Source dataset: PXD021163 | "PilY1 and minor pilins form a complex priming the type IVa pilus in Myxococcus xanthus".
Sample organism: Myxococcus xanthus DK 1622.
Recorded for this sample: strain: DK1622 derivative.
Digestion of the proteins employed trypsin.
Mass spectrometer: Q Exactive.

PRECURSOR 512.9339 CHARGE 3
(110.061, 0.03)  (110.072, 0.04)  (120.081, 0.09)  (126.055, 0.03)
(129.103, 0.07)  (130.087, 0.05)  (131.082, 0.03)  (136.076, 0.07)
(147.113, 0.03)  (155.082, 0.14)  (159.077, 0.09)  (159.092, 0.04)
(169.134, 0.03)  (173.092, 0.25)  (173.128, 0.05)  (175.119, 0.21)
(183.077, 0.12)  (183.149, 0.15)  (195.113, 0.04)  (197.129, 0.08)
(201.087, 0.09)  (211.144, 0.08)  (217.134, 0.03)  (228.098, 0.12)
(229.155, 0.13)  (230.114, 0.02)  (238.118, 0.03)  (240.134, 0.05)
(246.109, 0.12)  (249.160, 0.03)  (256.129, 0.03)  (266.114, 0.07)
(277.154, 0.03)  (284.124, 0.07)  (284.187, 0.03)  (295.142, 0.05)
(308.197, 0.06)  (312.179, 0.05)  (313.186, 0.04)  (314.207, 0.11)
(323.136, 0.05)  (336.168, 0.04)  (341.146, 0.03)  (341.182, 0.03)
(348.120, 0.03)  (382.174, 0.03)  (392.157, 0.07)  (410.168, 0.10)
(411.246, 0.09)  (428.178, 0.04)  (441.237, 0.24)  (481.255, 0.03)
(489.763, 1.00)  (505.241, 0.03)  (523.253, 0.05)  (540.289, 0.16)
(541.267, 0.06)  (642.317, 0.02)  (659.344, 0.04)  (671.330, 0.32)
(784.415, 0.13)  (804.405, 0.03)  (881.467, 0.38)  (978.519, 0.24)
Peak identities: 110.072 is immonium H, 131.082 is internal TG-CO, 159.077 is internal TG, 173.092 is a2, 175.119 is y1, 183.077 is b2-H2O, 183.149 is internal LP-CO, 195.113 is internal PP, 201.087 is b2, 211.144 is internal LP, 228.098 is internal TGS-H2O, 230.114 is internal ATG, 246.109 is internal TGS, 284.124 is b3-H2O, 308.197 is internal LPP, 312.179 is y2, 336.168 is y5^2+, 341.146 is b4-H2O, 411.246 is y3, 428.178 is b5-H2O, 441.237 is y7^2+, 481.255 is y8-NH3^2+, 489.763 is y8^2+, 540.289 is y4, 541.267 is b6-H2O, 671.330 is y5, 784.415 is y6, 881.467 is y7, 978.519 is y8
Leading candidate: EATGSLPPIMEVHR
How sure: 99%
Mods: none
Monoisotopic mass: 1535.7766 Da
Matched intensity: 70%
Protein: Lipoprotein (MXAN_5848, Q1D038)
Position in protein: 104-117
Species: Myxococcus xanthus
Residues the ladder does not order: E1-A2, T3-L6